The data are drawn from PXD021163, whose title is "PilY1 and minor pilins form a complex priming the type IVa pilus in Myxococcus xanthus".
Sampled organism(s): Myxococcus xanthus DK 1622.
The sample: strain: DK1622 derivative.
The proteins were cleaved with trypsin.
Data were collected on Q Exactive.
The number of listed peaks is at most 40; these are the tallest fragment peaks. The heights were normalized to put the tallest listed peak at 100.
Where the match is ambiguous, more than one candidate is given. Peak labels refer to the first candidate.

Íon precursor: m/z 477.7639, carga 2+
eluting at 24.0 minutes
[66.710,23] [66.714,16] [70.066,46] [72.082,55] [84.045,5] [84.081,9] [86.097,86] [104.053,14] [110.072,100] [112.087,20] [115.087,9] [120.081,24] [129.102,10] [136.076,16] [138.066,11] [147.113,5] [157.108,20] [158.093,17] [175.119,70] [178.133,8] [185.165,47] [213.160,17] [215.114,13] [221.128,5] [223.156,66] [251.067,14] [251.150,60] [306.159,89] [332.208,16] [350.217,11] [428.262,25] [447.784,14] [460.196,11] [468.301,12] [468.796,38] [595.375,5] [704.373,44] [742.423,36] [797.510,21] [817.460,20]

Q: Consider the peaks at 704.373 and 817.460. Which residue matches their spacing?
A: For a gap of 113.087, the match is leucine or isoleucine (L/I), with residue mass 113.084.

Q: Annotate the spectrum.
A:
* 175.119 = y1+ +R
* 306.159 = y2+ +M
* 704.373 = y6+
* 817.460 = y7+ +L
* 251.150 = b2+ +HL
* 350.217 = b3+ +V
* 157.108 = y1-H2O+
* 158.093 = y1-NH3+
* 332.208 = b3-H2O+
* 223.156 = a2+
* 185.165 = internal LV-CO
* 213.160 = internal LV
* 72.082 = imm. V
* 86.097 = imm. L/I
* 104.053 = imm. M
* 110.072 = imm. H
* 112.087 = imm. R-NH3

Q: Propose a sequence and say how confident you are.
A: HLVLADMR
Match confidence: 0.99

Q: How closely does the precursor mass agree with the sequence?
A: A theoretical m/z of 477.7631 puts the error at +1.6 ppm.

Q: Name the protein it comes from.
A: STAS domain-containing protein (MXAN_0670, Q1DEI5), residues 53 to 60.

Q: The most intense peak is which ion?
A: That peak, m/z 110.072, is imm. H: the immonium ion of histidine.

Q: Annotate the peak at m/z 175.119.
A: At m/z 175.119 the ion is y1+, which denotes the last residue (R), charge 1+.